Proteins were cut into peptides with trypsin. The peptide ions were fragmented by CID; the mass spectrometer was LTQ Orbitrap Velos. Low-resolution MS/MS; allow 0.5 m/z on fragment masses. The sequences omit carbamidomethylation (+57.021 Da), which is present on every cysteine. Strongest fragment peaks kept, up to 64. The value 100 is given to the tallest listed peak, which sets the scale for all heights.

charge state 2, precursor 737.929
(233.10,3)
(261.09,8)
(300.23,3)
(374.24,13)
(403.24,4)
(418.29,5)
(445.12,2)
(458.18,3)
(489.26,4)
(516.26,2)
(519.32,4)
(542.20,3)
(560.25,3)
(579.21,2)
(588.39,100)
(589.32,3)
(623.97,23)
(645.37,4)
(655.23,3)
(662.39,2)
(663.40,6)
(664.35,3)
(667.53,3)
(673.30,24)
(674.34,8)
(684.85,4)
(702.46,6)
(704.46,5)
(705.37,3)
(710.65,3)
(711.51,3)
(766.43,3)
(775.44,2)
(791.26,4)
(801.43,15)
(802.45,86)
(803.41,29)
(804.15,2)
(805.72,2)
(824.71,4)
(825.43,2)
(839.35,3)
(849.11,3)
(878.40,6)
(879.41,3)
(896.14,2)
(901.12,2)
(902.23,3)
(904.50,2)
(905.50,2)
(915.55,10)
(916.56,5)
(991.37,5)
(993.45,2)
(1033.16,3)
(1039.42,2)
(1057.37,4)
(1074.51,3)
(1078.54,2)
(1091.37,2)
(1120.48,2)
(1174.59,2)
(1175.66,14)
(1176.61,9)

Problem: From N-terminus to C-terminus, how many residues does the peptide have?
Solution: Residue count: 14.

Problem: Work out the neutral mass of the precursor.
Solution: Mass (neutral) 1473.843 Da, computed as (m/z − 1.00728) × 2.

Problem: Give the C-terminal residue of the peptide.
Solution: K, lysine.

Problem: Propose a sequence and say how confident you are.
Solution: DLAPYLPSVTPGLK[Label:2H(4)]
Match probability: 99%

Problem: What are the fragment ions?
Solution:
y11^2	588.39
y8	802.45
y8 13C	803.41
b6	673.30
y12^2	623.97
y11	1175.66
y9	915.55
y11 13C	1176.61
b6 13C	674.34
y9 13C	916.56
y4	418.29
y5	519.32
a6	645.37
b8-H2O	839.35
b3	300.23
b6-H2O	655.23
b5-H2O	542.20
b5	560.25
y10	1078.54
b10-H2O	1039.42

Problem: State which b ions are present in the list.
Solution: b3, b5 and b6.